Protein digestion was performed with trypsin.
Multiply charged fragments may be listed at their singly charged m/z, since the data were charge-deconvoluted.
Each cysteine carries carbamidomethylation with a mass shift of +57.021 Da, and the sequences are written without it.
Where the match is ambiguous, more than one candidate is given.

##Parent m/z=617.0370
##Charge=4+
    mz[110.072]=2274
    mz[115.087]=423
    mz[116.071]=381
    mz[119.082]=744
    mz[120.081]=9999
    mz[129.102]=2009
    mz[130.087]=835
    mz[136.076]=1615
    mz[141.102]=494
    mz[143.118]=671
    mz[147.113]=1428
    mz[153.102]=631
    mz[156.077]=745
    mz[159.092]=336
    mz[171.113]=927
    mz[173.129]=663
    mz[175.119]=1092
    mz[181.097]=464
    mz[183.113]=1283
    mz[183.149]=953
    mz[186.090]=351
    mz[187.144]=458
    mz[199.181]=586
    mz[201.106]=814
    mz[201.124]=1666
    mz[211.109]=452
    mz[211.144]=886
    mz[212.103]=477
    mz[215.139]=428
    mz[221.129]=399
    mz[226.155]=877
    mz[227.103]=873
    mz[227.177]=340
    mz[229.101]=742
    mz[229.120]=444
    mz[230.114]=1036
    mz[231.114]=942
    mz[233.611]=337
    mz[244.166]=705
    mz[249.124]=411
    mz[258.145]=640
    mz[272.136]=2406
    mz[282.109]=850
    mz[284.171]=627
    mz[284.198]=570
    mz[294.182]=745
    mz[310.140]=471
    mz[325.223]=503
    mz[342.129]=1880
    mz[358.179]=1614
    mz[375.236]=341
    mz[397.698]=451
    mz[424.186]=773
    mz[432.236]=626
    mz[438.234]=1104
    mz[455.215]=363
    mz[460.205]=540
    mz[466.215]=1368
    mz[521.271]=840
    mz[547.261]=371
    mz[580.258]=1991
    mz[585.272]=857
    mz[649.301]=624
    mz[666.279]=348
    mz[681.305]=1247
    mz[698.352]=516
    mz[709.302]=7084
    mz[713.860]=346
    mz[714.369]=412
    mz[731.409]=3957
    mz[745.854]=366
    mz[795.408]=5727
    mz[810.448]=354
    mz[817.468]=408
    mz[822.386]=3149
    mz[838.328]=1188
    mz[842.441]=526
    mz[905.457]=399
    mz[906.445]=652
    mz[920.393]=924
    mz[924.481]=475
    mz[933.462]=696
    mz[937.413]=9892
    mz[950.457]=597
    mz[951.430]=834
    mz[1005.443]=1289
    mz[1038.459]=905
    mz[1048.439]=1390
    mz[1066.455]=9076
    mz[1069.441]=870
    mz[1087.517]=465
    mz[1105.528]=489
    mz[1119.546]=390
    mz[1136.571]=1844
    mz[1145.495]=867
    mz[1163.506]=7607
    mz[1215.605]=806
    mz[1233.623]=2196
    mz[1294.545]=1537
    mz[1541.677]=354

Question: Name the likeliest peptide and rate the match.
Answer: RN(+0.98)GHNEIDEPMFTQPLM(+15.99)YQK (0.99)

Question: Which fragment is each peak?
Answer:
120.081  Imm-F
937.413  b8
1066.455  b9
1163.506  b10
709.302  b6
795.408  y6
731.409  y6-CH4SO
822.386  b7
272.136  b2
110.072  Imm-H
129.102  y1-H2O
580.258  b5
342.129  internal-DEP
201.124  internal-ID-CO
136.076  Imm-Y
358.179  internal-PLM(+15.99)
1294.545  b11
147.113  y1
1048.439  b9-H2O
466.215  b4
1005.443  b17-H2O++
681.305  a6
438.234  y3
230.114  internal-TQ
183.149  internal-PL-CO
231.114  internal-FT-H2O
920.393  b8-NH3
1038.459  a9
211.144  internal-PL
227.103  internal-EP
1145.495  b10-H2O
585.272  y4
521.271  y4-CH4SO
130.087  y1-NH3
201.106  internal-PM-CO
156.077  b4+++
229.101  internal-PM
906.445  y7-NH3
258.145  y2-NH3
649.301  internal-PLM(+15.99)YQ
460.205  b8-H2O++
698.352  y5
212.103  internal-TQ-H2O
211.109  y3-NH3++
229.120  internal-ID
249.124  internal-FT
221.129  internal-FT-CO
455.215  internal-IDEP
233.611  b4++

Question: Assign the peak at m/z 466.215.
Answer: Peak at m/z 466.215, assigned b4: the first 4 residues (RNGH), charge 1+.

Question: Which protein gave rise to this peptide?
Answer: 2-oxoglutarate dehydrogenase, mitochondrial (LOC118281649, A0A9R0F0T0, Spodoptera frugiperda), residues 523 to 542 (shared; other genes: 2).

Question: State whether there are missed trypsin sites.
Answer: No cut occurred after R1, so the count is 1.